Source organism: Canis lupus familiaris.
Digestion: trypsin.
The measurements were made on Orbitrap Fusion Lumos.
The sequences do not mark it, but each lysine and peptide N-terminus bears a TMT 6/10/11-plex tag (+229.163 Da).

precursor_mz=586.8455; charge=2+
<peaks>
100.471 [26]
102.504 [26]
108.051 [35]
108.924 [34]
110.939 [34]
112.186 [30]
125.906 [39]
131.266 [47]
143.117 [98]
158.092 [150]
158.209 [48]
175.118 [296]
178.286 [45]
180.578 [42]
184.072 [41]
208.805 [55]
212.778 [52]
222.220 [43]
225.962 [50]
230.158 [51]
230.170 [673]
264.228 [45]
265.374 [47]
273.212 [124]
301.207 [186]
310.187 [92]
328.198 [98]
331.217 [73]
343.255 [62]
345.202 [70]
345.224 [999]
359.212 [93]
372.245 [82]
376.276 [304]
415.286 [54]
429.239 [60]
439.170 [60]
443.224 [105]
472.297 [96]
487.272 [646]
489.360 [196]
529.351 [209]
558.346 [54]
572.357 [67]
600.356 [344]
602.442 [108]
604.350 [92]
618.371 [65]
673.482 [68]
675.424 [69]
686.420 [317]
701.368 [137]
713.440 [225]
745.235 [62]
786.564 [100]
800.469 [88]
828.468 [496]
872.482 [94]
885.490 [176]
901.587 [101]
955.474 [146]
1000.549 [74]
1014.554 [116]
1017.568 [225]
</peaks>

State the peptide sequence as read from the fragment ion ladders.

Precursor at m/z 586.8455 and 2+, hence neutral mass 1171.676 Da.

From a start of water plus a proton (19.018), the y ions read from the C-terminal end:
y1 175.118: +156.100 = R
y3 345.224: +170.106 = tentatively A + V, or G + L/I, order unknown
y(n) 686.420: +341.196 = a gap (residues unknown)
y(n) 872.482: +186.062 = tentatively W, or A + D, or E + G, order unknown
Difference between MH+ and the last y ion: 300.20 = A with the terminal +229.16

b series from the N-terminal end, starting value H+ (1.007):
b1 301.207: +300.200 = A with the terminal +229.16
b2 372.245: +71.038 = A
b3 487.272: +115.027 = D
b4 600.356: +113.084 = L/I
b5 713.440: +113.084 = L/I
b6 828.468: +115.028 = D
b7 885.490: +57.022 = G
Difference between MH+ less water and the last b ion: 269.18 = tentatively L/I + R, order unknown

b 885.490 plus y 175.118 differs from the neutral mass plus two protons by 113.08 = L/I

Answer: the peptide is AADIIDGLR, with calculated mass 1171.676 Da. These steps cannot tell L from I.

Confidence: firm, 99%
Fragment annotation:
175.118 → y1
345.224 → y3
686.420 → y6
872.482 → y8
301.207 → b1
372.245 → b2
487.272 → b3
600.356 → b4
713.440 → b5
828.468 → b6
885.490 → b7
158.092 → y1-NH3
328.198 → y3-NH3
443.224 → y4-NH3
273.212 → a1
572.357 → a4
800.469 → a6
230.170 → intact tag